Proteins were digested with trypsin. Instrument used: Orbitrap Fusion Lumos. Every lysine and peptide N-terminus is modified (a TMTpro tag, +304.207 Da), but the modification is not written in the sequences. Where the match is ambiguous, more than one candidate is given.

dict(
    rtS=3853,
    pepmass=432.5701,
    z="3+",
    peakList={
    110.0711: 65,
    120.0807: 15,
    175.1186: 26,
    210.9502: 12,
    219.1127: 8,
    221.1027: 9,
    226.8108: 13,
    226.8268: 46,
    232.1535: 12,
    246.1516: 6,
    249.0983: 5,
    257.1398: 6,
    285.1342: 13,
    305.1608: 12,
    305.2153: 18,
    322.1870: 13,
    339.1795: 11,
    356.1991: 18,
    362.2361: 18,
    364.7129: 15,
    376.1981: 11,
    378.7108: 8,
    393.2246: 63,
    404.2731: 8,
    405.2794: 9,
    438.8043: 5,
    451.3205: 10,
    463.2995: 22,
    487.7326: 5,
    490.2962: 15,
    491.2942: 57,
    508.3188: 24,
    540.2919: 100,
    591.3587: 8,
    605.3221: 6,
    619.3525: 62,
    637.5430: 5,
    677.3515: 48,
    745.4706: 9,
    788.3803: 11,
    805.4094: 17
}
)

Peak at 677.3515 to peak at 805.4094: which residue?
The peaks are 128.0579 apart, matching glutamine (Q) with residue mass 128.0586.

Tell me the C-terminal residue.
Arginine, i.e. R.

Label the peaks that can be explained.
175.1186  y1 +R
322.1870  y2 +F
393.2246  y3 +A
540.2919  y4 +F
677.3515  y5 +H
339.1795  y5(2+)
805.4094  y6 +Q
491.2942  b1 +W
619.3525  b2 +Q
378.7108  b3(2+) +H
305.1608  y2-17
376.1981  y3-17
788.3803  y6-17
463.2995  a1
591.3587  a2
219.1127  int. FA
257.1398  int. HF-28
285.1342  int. HF
110.0711  Imm-H
120.0807  Imm-F
305.2153  intact tag

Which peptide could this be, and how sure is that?
WQHFAFR (prob. 0.99)

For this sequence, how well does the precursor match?
A theoretical m/z of 432.5705 puts the error at -0.8 ppm.

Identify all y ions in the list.
y1, y2, y3, y4, y5 and y6.

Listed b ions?
b1, b2 and b3.